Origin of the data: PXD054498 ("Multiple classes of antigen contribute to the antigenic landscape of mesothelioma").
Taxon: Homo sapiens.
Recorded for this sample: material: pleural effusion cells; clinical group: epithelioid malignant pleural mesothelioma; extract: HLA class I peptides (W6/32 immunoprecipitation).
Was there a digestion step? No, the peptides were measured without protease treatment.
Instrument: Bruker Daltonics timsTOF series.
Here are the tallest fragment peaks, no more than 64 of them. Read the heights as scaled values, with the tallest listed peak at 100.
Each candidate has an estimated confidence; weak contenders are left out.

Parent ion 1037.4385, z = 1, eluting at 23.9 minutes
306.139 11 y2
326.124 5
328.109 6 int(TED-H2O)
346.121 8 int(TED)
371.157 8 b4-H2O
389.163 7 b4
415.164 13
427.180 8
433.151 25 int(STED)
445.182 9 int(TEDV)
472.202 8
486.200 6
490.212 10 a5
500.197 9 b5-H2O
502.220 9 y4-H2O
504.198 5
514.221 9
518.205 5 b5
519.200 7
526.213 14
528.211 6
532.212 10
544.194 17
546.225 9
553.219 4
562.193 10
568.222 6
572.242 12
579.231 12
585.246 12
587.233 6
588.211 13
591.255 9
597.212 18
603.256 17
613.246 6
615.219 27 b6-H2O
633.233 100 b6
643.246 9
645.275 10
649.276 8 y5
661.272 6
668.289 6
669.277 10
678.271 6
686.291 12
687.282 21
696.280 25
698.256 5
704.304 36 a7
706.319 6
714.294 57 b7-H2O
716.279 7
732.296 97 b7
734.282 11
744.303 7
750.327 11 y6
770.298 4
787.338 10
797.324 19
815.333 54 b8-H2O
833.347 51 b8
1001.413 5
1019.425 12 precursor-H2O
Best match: AESTEDVTW
Probability correct: 99%
Alternatives: none
PTMs: none | Monoisotopic mass: 1036.4349 Da | Precursor error: -3.6 ppm | Explained intensity: 57% | Bonds covered: 6 of 8 | Protein: Fanconi anemia core complex-associated protein 20 (FAAP20, Q6NZ36) | Position in protein: 172-180 | Taxon: Homo sapiens | Precursor neutral mass: 1036.431 Da | Residues whose order the peaks leave open: A1-S3